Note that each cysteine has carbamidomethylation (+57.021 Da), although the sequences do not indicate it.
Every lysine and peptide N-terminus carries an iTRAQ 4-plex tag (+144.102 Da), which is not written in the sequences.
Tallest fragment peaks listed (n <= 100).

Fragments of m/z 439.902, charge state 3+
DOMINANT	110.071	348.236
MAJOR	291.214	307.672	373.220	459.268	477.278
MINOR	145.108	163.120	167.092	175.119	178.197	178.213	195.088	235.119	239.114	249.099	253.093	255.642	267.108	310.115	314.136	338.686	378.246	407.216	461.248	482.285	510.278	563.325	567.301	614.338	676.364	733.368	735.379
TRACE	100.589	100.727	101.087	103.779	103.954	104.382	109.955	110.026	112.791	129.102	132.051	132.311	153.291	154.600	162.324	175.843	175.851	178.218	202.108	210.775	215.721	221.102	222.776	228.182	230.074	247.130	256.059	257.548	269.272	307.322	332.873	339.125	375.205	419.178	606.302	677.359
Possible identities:
#1 IDHGHHEGK (99%)
Explained intensity: 65%
Bonds covered: 7 of 8
Precursor neutral mass: 1316.684 Da
Order not fixed by the main ion series: I1-D2
Labelled peaks: H immonium (110.071); cleaved tag (145.108); HG-CO internal (167.092); HG internal (195.088); HE-CO internal (239.114); HE-H2O internal (249.099); DH internal (253.093); b(3) 2+ (255.642); HE internal (267.108); y(1) (291.214); y(4) 2+ (307.672); DHG internal (310.115); y(2) (348.236); b(2) (373.220); y(3)-H2O (459.268); y(3) (477.278); a(3) (482.285); b(3) (510.278); b(4) (567.301); y(4) (614.338)

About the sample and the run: The sample was obtained from Mus musculus. Conditions of this sample: material: sperm; itraq mix: Cmtm4 knockout and wild type. The sample was digested using trypsin. Acquisition was done on Q Exactive.